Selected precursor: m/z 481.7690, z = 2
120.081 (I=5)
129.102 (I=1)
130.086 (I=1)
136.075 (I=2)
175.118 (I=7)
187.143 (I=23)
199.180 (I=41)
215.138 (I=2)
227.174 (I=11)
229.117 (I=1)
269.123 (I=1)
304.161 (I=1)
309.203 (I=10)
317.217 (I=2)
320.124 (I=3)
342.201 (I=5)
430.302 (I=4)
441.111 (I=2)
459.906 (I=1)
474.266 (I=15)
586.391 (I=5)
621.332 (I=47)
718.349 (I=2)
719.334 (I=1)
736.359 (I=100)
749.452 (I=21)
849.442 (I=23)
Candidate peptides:
  LLDFGLER	99%
Mods: none | Chemical formula: C44H71N11O13 | Precursor mass error: +0.2 ppm | Matched intensity: 78% | Backbone bonds with an ion: 6 of 7 | Measured neutral mass: 961.523 Da
Peak annotations: 175.118: y1 +R, 304.161: y2 +E, 474.266: y4 +GL, 621.332: y5 +F, 736.359: y6 +D, 849.442: y7 +L, 227.174: b2 +LL, 342.201: b3 +D, 718.349: y6-H2O, 719.334: y6-NH3, 199.180: a2, 229.117: int LD, 320.124: int DFG, 120.081: immonium F

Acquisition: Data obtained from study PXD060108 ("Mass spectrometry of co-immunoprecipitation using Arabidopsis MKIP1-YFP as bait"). The sample derives from Arabidopsis thaliana. Co-immunoprecipitation with anti-YFP beads coupled to shotgun proteomics was used to identify proteins bound to the plastid protein MKIP1 in Arabidopsis lines expressing MKIP1-YFP, with untransformed wild-type (Col-0) plants as controls. Three independent experiments with multiple replicate plants were analysed separately. Experimental condition: strain: Col-0; extract: anti-YFP co-immunoprecipitate. Peptides were generated by digestion with trypsin. The measurements were made on Q Exactive. Multiply charged fragments may be listed at their singly charged m/z, since the data were charge-deconvoluted.